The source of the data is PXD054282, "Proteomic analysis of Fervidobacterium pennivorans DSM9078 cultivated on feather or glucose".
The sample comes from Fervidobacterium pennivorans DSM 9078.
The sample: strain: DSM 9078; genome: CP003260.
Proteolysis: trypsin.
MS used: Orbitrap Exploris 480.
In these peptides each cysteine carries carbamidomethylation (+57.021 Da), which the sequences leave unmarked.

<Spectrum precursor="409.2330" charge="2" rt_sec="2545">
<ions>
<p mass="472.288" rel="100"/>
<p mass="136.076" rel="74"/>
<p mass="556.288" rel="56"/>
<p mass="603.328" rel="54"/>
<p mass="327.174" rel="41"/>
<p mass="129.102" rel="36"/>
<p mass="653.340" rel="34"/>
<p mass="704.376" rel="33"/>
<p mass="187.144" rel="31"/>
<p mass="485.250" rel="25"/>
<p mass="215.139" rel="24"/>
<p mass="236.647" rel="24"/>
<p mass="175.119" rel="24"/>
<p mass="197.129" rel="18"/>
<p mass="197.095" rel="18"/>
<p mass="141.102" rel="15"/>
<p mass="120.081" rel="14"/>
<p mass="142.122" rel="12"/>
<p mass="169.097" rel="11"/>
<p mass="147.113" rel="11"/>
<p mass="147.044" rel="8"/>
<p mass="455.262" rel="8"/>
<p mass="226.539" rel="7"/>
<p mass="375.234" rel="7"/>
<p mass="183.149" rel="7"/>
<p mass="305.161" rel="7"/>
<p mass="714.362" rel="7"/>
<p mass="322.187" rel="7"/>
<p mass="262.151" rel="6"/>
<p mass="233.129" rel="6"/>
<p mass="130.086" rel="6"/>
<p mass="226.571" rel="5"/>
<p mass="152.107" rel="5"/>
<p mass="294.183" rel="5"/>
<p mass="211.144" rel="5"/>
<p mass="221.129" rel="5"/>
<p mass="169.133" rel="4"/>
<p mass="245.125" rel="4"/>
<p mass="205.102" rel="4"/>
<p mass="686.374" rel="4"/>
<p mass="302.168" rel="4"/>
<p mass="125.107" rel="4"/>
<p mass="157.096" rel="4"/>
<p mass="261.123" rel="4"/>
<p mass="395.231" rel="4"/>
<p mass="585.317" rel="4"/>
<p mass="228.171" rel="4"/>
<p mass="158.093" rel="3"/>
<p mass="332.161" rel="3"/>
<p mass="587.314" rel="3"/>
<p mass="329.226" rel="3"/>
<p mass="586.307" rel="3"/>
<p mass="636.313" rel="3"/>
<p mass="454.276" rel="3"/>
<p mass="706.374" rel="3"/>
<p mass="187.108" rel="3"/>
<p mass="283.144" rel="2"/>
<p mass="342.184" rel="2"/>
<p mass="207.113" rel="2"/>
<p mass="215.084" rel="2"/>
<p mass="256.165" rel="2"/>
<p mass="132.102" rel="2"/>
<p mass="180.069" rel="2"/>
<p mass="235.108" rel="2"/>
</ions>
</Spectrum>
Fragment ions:
y1 +R 175.119
y2 +S 262.151
y3 +I 375.234
y4 +P 472.288
y4(2+) 236.647
y5 +M 603.328
y5(2+) 302.168
y6 +T 704.376
b2 +LT 215.139
y1-NH3 158.093
y2-NH3 245.125
y4-H2O 454.276
y4-NH3 455.262
y5-H2O 585.317
y5-NH3 586.307
b2-H2O 197.129
a2 187.144
internal PI-CO 183.149
internal PI 211.144
internal MPI 342.184
Candidate sequences:
#1 LTMPISR 0.99
Mods: none
Formula: C35H64N10O10S
Calculated monoisotopic mass: 816.4528 Da
Precursor mass error: -1.6 ppm
Explained intensity: 43%
Cleavages seen: 6 of 6
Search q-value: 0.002
Organism: Fervidobacterium pennivorans
Observed mass: 816.451 Da
Order taken from the database: none